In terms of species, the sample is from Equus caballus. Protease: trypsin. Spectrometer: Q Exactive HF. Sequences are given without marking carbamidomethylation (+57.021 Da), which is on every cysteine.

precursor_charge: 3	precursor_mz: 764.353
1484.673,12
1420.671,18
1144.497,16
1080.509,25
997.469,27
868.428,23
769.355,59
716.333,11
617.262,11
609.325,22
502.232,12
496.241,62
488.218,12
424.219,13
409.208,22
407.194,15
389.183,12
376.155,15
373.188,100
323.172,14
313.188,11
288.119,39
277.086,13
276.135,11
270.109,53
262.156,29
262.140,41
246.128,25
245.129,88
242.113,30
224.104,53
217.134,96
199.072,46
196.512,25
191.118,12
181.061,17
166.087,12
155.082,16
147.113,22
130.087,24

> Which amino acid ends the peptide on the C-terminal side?
Lysine [K].

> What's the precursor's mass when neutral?
It is 2290.037 Da, since (m/z − 1.00728) × 3 gives that value.

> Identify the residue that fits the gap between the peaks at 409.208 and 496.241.
Difference 87.033, in line with serine (S) (residue mass 87.032).

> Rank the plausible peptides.
- ESAFPFQPGSVM(+15.99)EVCISFDK [near certain, 99%]

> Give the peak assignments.
373.188 internal PFQ, 217.134 internal FP-28, 245.129 internal FP, 496.241 y4, 769.355 y6, 224.104 internal PGS-18, 270.109 b3-18, 199.072 b2-18, 262.140 y2, 288.119 b3, 242.113 internal PGS, 997.469 y8, 1080.509 y9-64, 130.087 y1-17, 868.428 y7, 409.208 y3, 609.325 y5, 147.113 y1, 1420.671 y13-64, 155.082 internal PG, 1144.497 y9, 376.155 internal VM(+15.99)E, 277.086 internal M(+15.99)E, 502.232 internal EVCI, 1484.673 y13, 488.218 internal PGSVM(+15.99), 276.135 internal FQ, 617.262 internal PGSVM(+15.99)E